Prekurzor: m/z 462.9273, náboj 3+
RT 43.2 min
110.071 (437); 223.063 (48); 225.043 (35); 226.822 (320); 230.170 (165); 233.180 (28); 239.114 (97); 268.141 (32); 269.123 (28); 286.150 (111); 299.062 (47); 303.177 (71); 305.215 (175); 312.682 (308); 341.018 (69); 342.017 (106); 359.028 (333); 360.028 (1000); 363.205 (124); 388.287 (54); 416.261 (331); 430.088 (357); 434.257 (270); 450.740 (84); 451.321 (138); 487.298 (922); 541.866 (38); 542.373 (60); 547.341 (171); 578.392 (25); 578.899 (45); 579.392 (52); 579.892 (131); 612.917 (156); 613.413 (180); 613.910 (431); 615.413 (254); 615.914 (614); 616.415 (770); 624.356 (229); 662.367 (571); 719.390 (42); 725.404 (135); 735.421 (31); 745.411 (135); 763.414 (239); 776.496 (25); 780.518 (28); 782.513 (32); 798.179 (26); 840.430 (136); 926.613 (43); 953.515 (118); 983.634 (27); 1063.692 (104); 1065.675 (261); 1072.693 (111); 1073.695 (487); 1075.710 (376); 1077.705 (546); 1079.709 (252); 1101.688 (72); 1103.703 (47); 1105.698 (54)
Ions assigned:
303.177	y2+
416.261	y3+
487.298	y4+
624.356	y5+
312.682	y5++
725.404	y6+
363.205	y6++
840.430	y7+
953.515	y8+
434.257	b1+
547.341	b2+
662.367	b3+
763.414	b4+
450.740	b5++
286.150	y2-NH3+
745.411	b4-H2O+
735.421	a4+
110.071	immonium H
305.215	tag ion
Proposed peptide: (+304.21)-ELDTHALQR
Match probability: 99%
Chemical formula: C53[13C]7H100N16[15N]2O19
Monoisotopic mass: 1385.7588 Da
Error: +0.9 ppm
Explained intensity: 36%
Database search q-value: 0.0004
Precursor neutral mass: 1385.760 Da

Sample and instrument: Enzymatic digestion was performed using trypsin. The peptides were measured on Orbitrap Fusion Lumos.